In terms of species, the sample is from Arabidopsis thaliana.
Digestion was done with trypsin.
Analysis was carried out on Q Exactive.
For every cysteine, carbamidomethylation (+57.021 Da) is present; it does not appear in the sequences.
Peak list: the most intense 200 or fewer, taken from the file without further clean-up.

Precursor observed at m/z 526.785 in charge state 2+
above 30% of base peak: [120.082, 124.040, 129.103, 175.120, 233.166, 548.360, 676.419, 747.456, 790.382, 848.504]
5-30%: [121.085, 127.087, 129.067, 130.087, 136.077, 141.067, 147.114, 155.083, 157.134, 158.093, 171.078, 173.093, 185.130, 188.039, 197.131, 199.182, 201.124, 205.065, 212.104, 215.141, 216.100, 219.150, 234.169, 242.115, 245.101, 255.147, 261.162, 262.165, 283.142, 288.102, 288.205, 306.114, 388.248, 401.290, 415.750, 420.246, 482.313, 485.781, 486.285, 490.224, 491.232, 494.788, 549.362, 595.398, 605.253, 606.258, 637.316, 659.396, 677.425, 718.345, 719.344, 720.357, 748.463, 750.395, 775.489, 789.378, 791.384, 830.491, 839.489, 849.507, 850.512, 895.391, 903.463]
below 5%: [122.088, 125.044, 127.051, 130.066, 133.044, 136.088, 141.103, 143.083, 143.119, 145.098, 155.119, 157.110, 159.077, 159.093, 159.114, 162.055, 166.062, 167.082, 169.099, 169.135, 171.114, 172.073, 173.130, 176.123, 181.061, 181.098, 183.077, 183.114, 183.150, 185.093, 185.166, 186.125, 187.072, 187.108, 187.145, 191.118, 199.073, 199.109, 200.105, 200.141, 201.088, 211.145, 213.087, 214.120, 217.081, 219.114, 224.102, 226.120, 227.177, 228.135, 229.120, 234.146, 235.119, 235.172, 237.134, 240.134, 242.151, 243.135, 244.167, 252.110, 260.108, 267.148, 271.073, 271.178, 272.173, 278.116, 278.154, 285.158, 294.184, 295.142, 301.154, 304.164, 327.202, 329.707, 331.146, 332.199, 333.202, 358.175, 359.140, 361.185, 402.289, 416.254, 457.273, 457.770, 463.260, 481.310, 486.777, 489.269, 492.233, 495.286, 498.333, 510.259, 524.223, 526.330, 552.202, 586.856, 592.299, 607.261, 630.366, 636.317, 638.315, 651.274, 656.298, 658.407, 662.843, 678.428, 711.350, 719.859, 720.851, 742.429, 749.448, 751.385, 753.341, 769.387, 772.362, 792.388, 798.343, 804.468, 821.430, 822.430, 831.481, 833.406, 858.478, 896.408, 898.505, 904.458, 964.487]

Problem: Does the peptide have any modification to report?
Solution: Yes, record oxidation on M2.

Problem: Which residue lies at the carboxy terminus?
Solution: R (arginine).

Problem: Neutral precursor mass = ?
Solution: The calculation (m/z − 1.00728) × 2 returns 1051.555 Da.

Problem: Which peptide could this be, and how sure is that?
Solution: GM[Oxidation]TAQFLLR (0.99)

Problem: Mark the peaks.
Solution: 175.120 -> y1 | 288.205 -> y2 | 401.290 -> y3 | 548.360 -> y4 | 676.419 -> y5 | 747.456 -> y6 | 848.504 -> y7 | 205.065 -> b2 | 306.114 -> b3 | 157.110 -> y1-H2O | 158.093 -> y1-NH3 | 271.178 -> y2-NH3 | 659.396 -> y5-NH3 | 830.491 -> y7-H2O | 831.481 -> y7-NH3 | 415.750 -> y7-H2O++ | 489.269 -> y8-H2O++ | 141.067 -> b2-CH4SO | 242.115 -> b3-CH4SO | 288.102 -> b3-H2O | 359.140 -> b4-H2O | 278.116 -> a3 | 494.788 -> precursor-CH4SO++ | 283.142 -> TAQ-H2O internal | 301.154 -> TAQ internal | 120.082 -> Imm-F | 121.085 -> Imm-F isotope | 122.088 -> Imm-F 2nd isotope | 176.123 -> y1 isotope | 416.254 -> y7-H2O++ isotope | 495.286 -> precursor-CH4SO++ isotope | 549.362 -> y4 isotope | 677.425 -> y5 isotope | 678.428 -> y5 2nd isotope | 748.463 -> y6 isotope | 849.507 -> y7 isotope | 850.512 -> y7 2nd isotope

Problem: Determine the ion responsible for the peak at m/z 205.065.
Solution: m/z 205.065 is labelled b2, which refers to the first 2 residues (GM), charge 1+.